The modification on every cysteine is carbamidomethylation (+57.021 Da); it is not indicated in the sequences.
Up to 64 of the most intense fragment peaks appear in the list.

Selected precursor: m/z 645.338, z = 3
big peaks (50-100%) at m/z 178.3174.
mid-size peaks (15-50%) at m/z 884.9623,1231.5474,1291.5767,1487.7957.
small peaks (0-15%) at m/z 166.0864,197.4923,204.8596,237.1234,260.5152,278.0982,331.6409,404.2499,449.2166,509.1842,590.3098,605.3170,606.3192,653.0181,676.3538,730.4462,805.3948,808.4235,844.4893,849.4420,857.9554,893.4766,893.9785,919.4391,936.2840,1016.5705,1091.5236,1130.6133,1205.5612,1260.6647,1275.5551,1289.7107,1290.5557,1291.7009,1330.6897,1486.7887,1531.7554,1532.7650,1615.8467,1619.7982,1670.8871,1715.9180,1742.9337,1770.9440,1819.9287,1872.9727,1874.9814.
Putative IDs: {"VVTSQVVNTANEAREVAF": "99%"}
PTMs: none | Monoisotopic mass: 1932.9905 Da | Cleavages seen: 11 of 17 | Protein match: Inter-alpha-trypsin inhibitor heavy chain H1 (ITIH1, P19827) | Protein's organism: Homo sapiens | Measured neutral mass: 1932.992 Da
Explained peaks: 166.0864 -> y1+ | 237.1234 -> y2+ | 404.2499 -> c4+ | 449.2166 -> z4+ | 605.3170 -> z5+ | 676.3538 -> z6+ | 730.4462 -> c7+ | 805.3948 -> z7+ | 808.4235 -> c15++ | 844.4893 -> c8+ | 849.4420 -> b16++ | 857.9554 -> c16++ | 884.9623 -> b17++ | 893.4766 -> c17++ | 893.9785 -> c17++ M+1 | 919.4391 -> z8+ | 1016.5705 -> c10+ | 1091.5236 -> z10+ | 1130.6133 -> c11+ | 1205.5612 -> z11+ | 1330.6897 -> c13+ | 1486.7887 -> c14+ | 1487.7957 -> c14+ M+1 | 1531.7554 -> z14+ | 1532.7650 -> z14+H+ | 1615.8467 -> c15+ | 1619.7982 -> z15+H+ | 1819.9287 -> z17+H+

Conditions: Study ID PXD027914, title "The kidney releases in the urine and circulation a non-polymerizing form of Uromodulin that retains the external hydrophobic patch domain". The sample was sourced from Homo sapiens. Experimental condition: method: Orbitrap Fusion Lumos, chymotrypsin digest, EThcD. The enzyme used for digestion was chymotrypsin. Fragmented using EThcD.